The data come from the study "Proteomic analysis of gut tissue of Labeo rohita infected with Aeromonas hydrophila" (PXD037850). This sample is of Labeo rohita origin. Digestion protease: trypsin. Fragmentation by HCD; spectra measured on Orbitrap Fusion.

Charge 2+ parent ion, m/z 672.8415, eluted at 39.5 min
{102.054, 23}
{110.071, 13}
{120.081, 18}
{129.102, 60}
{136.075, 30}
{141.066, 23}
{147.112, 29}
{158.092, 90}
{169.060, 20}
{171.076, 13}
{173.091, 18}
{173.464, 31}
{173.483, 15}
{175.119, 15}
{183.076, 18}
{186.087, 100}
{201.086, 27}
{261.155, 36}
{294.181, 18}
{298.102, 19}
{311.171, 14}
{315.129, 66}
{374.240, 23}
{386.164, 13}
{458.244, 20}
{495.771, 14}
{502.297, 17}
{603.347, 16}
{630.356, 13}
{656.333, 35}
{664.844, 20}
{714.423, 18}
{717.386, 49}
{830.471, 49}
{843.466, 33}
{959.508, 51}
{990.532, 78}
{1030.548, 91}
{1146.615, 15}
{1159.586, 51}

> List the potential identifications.
NAEAELNTQINK
Certainty: 0.99

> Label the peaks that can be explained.
imm(E)	102.054
y1-H2O	129.102
y1	147.112
a2	158.092
b2-NH3	169.060
int(AE-CO)	173.091
int(AE-H2O)	183.076
b2	186.087
int(AE)	201.086
y2	261.155
b3-NH3	298.102
b3	315.129
y3	374.240
b4	386.164
y4	502.297
y5	603.347
y6	717.386
y7	830.471
y8	959.508
y9	1030.548
y10	1159.586

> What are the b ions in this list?
b2, b3 and b4.